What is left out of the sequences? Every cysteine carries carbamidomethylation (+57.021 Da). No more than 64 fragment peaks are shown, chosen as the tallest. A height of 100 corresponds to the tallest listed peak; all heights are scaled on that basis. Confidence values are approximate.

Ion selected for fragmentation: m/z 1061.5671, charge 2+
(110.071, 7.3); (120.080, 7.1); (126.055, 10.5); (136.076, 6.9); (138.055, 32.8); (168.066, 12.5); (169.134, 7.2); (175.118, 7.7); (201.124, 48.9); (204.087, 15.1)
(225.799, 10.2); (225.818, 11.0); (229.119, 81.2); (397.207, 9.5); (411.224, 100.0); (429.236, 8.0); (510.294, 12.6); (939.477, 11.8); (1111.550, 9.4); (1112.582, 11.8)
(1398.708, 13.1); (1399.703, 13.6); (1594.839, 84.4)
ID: DILSVPVSTVTADSVFSTVGK (prob. 0.90)
Modified residues: none
Formula: C94H156N22O33
Theoretical neutral mass: 2121.1205 Da
Precursor error: -0.4 ppm
Intensity explained: 73%
Cleavages seen: 6 of 20
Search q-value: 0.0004
Protein's organism: Solanum lycopersicum
Precursor neutral mass: 2121.120 Da
Order not shown by the fragments: D1-I2, L3-S4, P6-V7, S8-V10, T11-A12, D13-K21
Annotated peaks:
mz,ion
939.477,y9
1111.550,y11
1398.708,y14
1594.839,y16
229.119,b2
429.236,b4
411.224,b4-H2O
510.294,b5-H2O
201.124,a2
120.080,imm(F)
1399.703,y14 M+1

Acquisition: This sample is of Solanum lycopersicum origin. Conditions of this sample: strain: Micro-Tom; material: stamens from 10 mm floral buds. The sample was digested using trypsin. Data acquired on Q Exactive.